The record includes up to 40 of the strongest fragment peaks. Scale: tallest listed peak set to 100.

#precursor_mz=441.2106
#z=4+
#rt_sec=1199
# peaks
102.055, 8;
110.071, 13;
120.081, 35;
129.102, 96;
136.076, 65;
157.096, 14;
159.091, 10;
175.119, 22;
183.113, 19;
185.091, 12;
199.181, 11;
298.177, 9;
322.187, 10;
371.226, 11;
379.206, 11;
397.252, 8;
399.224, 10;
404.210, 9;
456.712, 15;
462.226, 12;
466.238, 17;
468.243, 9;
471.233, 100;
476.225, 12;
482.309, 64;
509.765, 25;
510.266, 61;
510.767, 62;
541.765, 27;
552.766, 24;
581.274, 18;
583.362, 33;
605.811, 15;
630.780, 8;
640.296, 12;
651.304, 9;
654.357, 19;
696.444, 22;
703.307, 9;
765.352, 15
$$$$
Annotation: 175.119 = y1 | 322.187 = y2 | 379.206 = y3 | 466.238 = y4 | 581.274 = y5 | 471.233 = y8(2+) | 552.766 = y9(2+) | 703.307 = y12(2+) | 462.226 = y8-H2O(2+) | 468.243 = b4-H2O | 640.296 = b6-H2O | 102.055 = a1 | 476.225 = int. FRGD | 120.081 = Imm-F | 136.076 = Imm-Y
Suggested sequence: EVKEDGYFRGDSGFR
Assignment confidence: 0.99
Formula: C77H112N22O26 | Calculated monoisotopic mass: 1760.8118 Da | Cleavages seen: 8 of 14 | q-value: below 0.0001 | Protein: Pseudouridine synthase (Amuc_0242, B2UMD6) | Residues: 307-321 | Protein's organism: Akkermansia muciniphila | Neutral mass: 1760.813 Da | Order taken from the database: E1-K3, E4-G6, F8-G10

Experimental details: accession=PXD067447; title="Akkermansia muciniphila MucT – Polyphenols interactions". Species sampled: Akkermansia muciniphila ATCC BAA-835. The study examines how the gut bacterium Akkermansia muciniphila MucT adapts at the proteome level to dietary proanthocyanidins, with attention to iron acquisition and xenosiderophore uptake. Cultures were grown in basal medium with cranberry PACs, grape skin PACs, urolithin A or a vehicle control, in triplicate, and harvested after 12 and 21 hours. Sample details: strain: MucT (ATCC BAA-835); material: cells; medium: basal medium; treatment: vehicle control; time: 21 h. Proteins were digested with trypsin. Setup: Orbitrap Exploris 480, HCD.